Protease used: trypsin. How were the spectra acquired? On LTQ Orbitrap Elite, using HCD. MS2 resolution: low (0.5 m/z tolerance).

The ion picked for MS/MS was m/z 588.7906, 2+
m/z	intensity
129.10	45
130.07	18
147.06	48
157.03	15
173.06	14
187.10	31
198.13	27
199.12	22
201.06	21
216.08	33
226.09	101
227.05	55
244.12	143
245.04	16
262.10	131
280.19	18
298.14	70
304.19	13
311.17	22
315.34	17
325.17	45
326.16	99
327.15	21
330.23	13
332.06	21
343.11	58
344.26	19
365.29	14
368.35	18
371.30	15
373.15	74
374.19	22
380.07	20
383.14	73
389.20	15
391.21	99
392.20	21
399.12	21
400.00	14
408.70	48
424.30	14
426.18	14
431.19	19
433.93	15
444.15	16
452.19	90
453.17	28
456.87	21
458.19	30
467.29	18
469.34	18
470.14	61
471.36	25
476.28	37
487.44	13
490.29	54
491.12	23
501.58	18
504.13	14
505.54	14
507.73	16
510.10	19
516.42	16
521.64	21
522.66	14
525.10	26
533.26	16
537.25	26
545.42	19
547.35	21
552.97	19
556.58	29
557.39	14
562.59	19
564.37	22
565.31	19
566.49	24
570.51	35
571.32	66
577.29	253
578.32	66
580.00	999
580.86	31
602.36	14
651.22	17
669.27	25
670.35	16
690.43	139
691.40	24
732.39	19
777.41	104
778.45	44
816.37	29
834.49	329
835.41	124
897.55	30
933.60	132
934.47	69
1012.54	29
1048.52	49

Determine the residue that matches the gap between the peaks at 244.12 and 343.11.
Gap: 98.99 | Match: valine (V) | Residue mass: 99.07

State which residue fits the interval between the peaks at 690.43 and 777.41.
Observed difference: 86.98. Matching residue: serine (S). Residue mass: 87.03.

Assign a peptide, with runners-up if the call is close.
QDVGSISVEDK
Posterior probability: 99%

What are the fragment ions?
147.06 [y1] | 262.10 [y2] | 391.21 [y3] | 490.29 [y4] | 577.29 [y5] | 690.43 [y6] | 777.41 [y7] | 834.49 [y8] | 933.60 [y9] | 1048.52 [y10] | 244.12 [b2] | 343.11 [b3] | 129.10 [y1-18] | 373.15 [y3-18] | 816.37 [y8-18] | 226.09 [b2-18] | 325.17 [b3-18] | 326.16 [b3-17] | 383.14 [b4-17] | 470.14 [b5-17] | 669.27 [b7-18] | 1012.54 [b10-18] | 216.08 [a2] | 580.00 [precursor-18^2+] | 392.20 [y3 isotope] | 491.12 [y4 isotope] | 578.32 [y5 isotope] | 691.40 [y6 isotope] | 778.45 [y7 isotope] | 835.41 [y8 isotope] | 934.47 [y9 isotope]

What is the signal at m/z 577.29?
The ion y5 gives the peak at m/z 577.29; it corresponds to the last 5 residues (SVEDK), charge 1+.

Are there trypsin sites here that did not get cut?
No site was missed.

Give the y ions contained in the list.
y1, y2, y3, y4, y5, y6, y7, y8, y9 and y10.

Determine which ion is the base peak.
The m/z 580.00 peak is precursor-18^2+, meaning the whole peptide after loss of water.